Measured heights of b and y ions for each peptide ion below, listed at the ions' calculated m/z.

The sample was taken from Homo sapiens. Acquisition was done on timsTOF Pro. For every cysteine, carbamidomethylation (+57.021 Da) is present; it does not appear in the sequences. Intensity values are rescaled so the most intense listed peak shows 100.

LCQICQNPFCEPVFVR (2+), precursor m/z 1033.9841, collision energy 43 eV
{421.26, 7} y3 / {515.26, 100} b4 / {617.38, 96} y5 / {746.42, 39} y6
{803.35, 60} b6 / {906.45, 53} y7 / {1150.57, 23} y9

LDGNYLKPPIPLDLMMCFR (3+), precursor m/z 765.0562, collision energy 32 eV
{482.22, 64} y3 / {563.25, 63} b5 / {591.78, 80} y9²⁺ / {604.84, 46} b11²⁺
{613.26, 71} y4 / {676.33, 31} b6 / {718.89, 69} b13²⁺ / {744.30, 67} y5
{745.37, 35} y12²⁺ / {804.43, 62} b7 / {809.42, 56} y13²⁺ / {857.38, 54} y6
{901.48, 65} b8 / {972.41, 51} y7 / {1004.51, 44} y16²⁺ / {1085.49, 40} y8
{1111.61, 100} b10 / {1182.55, 49} y9

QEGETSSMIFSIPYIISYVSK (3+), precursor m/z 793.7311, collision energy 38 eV
{333.21, 69} y3 / {496.28, 73} y4 / {545.22, 42} b5 / {583.31, 68} y5
{696.39, 58} y6 / {963.41, 53} b9 / {1069.59, 100} y9

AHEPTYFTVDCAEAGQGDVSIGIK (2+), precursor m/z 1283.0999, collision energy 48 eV
{338.15, 100} b3 / {846.38, 75} b7 / {973.53, 32} y10 / {1044.57, 85} y11
{1046.49, 65} b9

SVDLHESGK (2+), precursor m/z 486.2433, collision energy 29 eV
{291.17, 12} y3 / {302.13, 45} b3 / {420.21, 69} y4 / {552.28, 75} b5
{557.27, 100} y5 / {670.35, 75} y6 / {681.32, 45} b6 / {768.35, 29} b7
{785.38, 97} y7

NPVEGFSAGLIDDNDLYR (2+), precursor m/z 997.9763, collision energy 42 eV
{311.17, 92} b3 / {440.21, 71} b4 / {451.27, 89} y3 / {644.30, 84} b6
{731.34, 52} b7 / {795.36, 59} y6 / {859.39, 40} b9 / {910.39, 100} y7
{972.48, 36} b10 / {1023.47, 61} y8 / {1085.56, 55} b11 / {1193.58, 50} y10
{1200.59, 70} b12 / {1264.62, 57} y11 / {1351.65, 64} y12 / {1555.74, 41} y14
{1684.78, 8} y15

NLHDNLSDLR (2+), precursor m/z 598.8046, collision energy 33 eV
{288.20, 66} y2 / {365.19, 36} b3 / {480.22, 65} b4 / {490.26, 92} y4
{603.35, 29} y5 / {707.35, 72} b6 / {717.39, 100} y6 / {832.42, 60} y7
{909.41, 44} b8 / {969.47, 48} y8 / {1082.56, 25} y9

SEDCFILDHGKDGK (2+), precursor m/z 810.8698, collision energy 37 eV
{319.16, 90} y3 / {639.21, 100} b5 / {641.34, 44} y6 / {752.29, 88} b6
{869.45, 94} y8 / {1129.60, 83} y10 / {1174.48, 56} b10 / {1404.66, 48} y12

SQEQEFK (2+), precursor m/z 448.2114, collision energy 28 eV
{294.18, 55} y2 / {345.14, 76} b3 / {551.28, 66} y4 / {680.33, 100} y5
{808.38, 31} y6

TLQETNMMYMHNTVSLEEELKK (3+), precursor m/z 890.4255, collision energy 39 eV
{388.29, 28} y3 / {472.24, 62} b4 / {517.33, 37} y4 / {645.35, 36} y11²⁺
{687.33, 41} b6 / {713.88, 53} y12²⁺ / {775.42, 43} y6 / {888.50, 47} y7
{891.39, 44} b15²⁺ / {975.54, 47} y8 / {991.97, 50} y16²⁺ / {1012.45, 27} b17²⁺
{1048.99, 34} y17²⁺ / {1099.52, 100} y18²⁺ / {1164.04, 28} y19²⁺ / {1228.07, 46} y20²⁺
{1289.69, 29} y11 / {1426.75, 43} y12